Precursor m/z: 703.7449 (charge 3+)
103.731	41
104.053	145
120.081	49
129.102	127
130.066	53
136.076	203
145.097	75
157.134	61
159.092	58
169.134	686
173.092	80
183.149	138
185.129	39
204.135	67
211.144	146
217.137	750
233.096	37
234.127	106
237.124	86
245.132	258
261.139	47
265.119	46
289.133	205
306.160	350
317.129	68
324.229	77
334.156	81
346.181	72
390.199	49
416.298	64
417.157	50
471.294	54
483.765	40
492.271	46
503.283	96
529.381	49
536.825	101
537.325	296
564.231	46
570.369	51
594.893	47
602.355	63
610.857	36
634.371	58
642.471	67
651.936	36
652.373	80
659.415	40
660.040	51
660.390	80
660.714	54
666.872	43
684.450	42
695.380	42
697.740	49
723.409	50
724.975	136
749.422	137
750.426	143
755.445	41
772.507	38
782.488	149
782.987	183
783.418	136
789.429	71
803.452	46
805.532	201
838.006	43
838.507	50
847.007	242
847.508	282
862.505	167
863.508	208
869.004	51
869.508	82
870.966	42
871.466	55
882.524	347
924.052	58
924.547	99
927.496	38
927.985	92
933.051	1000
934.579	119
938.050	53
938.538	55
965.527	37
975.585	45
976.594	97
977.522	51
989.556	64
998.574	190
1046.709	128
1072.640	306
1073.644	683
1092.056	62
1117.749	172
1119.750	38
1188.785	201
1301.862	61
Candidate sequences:
* LMTAEDFLAALKYLLRLK [almost certain, 99%]
Modified residues: none
Calculated mass: 2108.2068 Da
Intensity explained: 44%
Bond coverage: 14 of 17
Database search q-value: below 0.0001
Source protein: DNA-directed RNA polymerase subunit beta (rpoB, B2UQY2)
Residues: 351-368
Observed mass: 2108.213 Da
Annotation: [(104.053, "imm(M)"), (120.081, "imm(F)"), (129.102, "y(1)-H2O"), (136.076, "imm(Y)"), (217.137, "a(2)"), (245.132, "b(2)"), (346.181, "b(3)"), (416.298, "y(3)"), (529.381, "y(4)"), (594.893, "y(10) 2+"), (642.471, "y(5)"), (697.740, "parent-H2O 3+"), (724.975, "y(12) 2+"), (782.488, "y(13) 2+"), (782.987, "y(13) 2+ isotope"), (805.532, "y(6)"), (838.006, "y(14)-H2O 2+"), (838.507, "y(14)-H2O 2+ isotope"), (847.007, "y(14) 2+"), (847.508, "y(14) 2+ isotope"), (882.524, "y(15) 2+"), (924.052, "y(16)-H2O 2+"), (924.547, "y(16)-NH3 2+"), (933.051, "y(16) 2+"), (989.556, "y(17)-H2O 2+"), (998.574, "y(17) 2+"), (1046.709, "y(8)"), (1117.749, "y(9)"), (1188.785, "y(10)"), (1301.862, "y(11)")]

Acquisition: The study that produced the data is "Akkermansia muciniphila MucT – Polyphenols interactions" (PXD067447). The sample originates from Akkermansia muciniphila ATCC BAA-835. Proteolytic enzyme: trypsin. The measurements used Orbitrap Exploris 480 as the mass spectrometer and HCD for fragmentation.